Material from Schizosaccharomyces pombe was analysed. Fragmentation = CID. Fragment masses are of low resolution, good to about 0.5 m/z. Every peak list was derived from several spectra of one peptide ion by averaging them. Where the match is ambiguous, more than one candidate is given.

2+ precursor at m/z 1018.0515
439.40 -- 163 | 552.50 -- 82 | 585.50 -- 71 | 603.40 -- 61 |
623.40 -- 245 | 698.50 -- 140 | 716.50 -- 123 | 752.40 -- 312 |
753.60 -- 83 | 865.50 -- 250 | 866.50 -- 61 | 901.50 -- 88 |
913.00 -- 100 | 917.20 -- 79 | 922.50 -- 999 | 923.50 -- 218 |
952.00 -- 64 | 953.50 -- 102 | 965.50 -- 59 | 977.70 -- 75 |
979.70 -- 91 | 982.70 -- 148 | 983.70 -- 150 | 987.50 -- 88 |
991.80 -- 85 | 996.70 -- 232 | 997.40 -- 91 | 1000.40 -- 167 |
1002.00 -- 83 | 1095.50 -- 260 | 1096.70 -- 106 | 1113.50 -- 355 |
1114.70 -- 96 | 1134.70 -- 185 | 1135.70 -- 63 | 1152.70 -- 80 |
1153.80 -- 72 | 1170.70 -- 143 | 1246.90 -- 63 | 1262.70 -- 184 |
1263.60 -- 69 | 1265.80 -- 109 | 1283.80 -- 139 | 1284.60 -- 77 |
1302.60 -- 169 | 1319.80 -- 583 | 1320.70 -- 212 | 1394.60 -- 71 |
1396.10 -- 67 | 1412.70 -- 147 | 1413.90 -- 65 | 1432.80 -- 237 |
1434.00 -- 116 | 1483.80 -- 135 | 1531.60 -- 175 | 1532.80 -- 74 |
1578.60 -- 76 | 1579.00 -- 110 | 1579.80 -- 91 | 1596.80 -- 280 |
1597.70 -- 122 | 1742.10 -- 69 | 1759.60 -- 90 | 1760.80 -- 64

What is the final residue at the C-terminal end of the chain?
K, lysine.

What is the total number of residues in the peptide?
Residue count: 19.

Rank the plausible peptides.
* SDTSIVIGQLVGLEALYEK (very strong, 99%)

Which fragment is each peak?
y8 at 922.50, y12 at 1319.80, b11 at 1113.50, y6 at 752.40, b16 at 1596.80, y7 at 865.50, y5 at 623.40, y13 at 1432.80, y8 isotope at 923.50, y12 isotope at 1320.70, y10 at 1134.70, y11 at 1262.70, y3 at 439.40, b14 at 1412.70, b12 at 1170.70, b7-H2O at 698.50, b13 at 1283.80, b15 at 1483.80, b7 at 716.50, b16 isotope at 1597.70, y13 isotope at 1434.00, b13-H2O at 1265.80, b11 isotope at 1114.70, b9 at 901.50, y6 isotope at 753.60, y4 at 552.50, b12-H2O at 1152.70, y17^2+ at 917.20, b12-H2O isotope at 1153.80, b6-H2O at 585.50, y11 isotope at 1263.60, b17-H2O at 1742.10, y10 isotope at 1135.70, b6 at 603.40, y18-H2O^2+ at 965.50